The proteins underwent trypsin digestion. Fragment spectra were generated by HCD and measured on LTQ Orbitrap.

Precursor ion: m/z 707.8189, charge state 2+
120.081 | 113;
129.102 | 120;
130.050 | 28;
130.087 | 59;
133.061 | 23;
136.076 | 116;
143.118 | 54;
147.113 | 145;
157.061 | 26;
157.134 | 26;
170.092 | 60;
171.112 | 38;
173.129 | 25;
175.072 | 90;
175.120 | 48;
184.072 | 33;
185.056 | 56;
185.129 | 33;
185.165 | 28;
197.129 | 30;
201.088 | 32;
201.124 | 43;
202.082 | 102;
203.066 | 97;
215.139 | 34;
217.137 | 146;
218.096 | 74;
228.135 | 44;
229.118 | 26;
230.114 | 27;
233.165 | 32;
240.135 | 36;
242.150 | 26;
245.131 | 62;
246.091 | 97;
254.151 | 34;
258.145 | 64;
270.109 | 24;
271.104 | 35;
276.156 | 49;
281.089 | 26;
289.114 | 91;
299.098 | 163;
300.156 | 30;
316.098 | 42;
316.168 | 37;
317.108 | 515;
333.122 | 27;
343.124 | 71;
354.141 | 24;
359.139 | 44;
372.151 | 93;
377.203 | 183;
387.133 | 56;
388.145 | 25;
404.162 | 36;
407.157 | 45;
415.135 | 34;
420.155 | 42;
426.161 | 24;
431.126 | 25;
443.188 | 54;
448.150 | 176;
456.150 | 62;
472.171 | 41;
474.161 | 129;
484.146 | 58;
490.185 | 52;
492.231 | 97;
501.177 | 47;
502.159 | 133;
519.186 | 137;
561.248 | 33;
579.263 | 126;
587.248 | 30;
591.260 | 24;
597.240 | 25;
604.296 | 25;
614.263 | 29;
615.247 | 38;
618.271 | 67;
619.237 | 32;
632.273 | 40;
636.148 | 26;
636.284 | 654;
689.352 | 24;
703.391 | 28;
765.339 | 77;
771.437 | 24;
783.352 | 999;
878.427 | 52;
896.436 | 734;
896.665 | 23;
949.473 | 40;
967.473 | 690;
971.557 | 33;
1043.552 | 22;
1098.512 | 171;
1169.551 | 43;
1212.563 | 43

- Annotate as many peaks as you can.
  y1 147.11, y2 276.16, y3 377.20, y4 492.23, y5 579.26, y6 636.28, y7 783.35, y8 896.44, y9 967.47, y10 1098.51, y11 1212.56, b2 203.07, b3 317.11, b4 448.15, b5 519.19, b6 632.27, y1-18 129.10, y1-17 130.09, y2-18 258.15, y5-18 561.25, y6-18 618.27, y7-18 765.34, y8-18 878.43, b2-18 185.06, b3-18 299.10, b4-17 431.13, b5-18 501.18, b5-17 502.16, b6-18 614.26, b6-17 615.25, a2 175.07, a3 289.11, a4 420.16, int. AL-28 157.13, int. SN-18 184.07, int. AL 185.13, int. SN 202.08, int. NM-28 218.10, int. NM 246.09, int. MAL 316.17, int. SNM 333.12, int. SNMA 404.16, int. FGSD 407.16, immonium F 120.08

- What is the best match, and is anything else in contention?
  DSNMALFGSDTEK
Chance of being right: 0.90
Alternatives: none close

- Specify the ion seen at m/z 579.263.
  m/z 579.263 is labelled y5, which refers to the last 5 residues (SDTEK), charge 1+.

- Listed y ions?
  y1, y2, y3, y4, y5, y6, y7, y8, y9, y10 and y11.